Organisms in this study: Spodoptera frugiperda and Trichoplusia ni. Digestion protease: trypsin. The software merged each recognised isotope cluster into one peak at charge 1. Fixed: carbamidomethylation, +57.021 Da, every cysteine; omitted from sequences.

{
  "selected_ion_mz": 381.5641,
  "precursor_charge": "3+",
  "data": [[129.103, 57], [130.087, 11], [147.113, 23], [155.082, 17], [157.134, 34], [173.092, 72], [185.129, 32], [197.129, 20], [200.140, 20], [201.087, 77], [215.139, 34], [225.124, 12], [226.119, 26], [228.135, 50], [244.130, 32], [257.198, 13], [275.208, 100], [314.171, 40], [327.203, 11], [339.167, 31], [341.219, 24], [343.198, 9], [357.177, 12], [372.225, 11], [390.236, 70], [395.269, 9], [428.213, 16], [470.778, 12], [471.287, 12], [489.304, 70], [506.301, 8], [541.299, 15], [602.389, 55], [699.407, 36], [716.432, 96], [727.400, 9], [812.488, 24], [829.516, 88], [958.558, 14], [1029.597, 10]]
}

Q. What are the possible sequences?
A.
1. IAELNLVDKK: secure

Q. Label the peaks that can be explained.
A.
129.103  y1-H2O
130.087  y1-NH3
147.113  y1
157.134  a2
173.092  AE-CO internal
185.129  b2
200.140  LN-CO internal
201.087  AE internal
228.135  LN internal
244.130  DK internal
257.198  y2-H2O
275.208  y2
314.171  b3
327.203  NLV internal
339.167  ELN-H2O internal
341.219  LNL internal
343.198  VDK internal
357.177  ELN internal
372.225  y3-H2O
390.236  y3
428.213  AELN internal
470.778  y8-H2O^2
489.304  y4
506.301  y9-H2O^2
541.299  b5
602.389  y5
699.407  y6-NH3
716.432  y6
812.488  y7-NH3
829.516  y7
958.558  y8
1029.597  y9

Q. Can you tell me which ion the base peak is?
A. Peak m/z 275.208 -> y2: the last 2 residues (KK), charge 1+.

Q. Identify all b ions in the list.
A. b2, b3 and b5.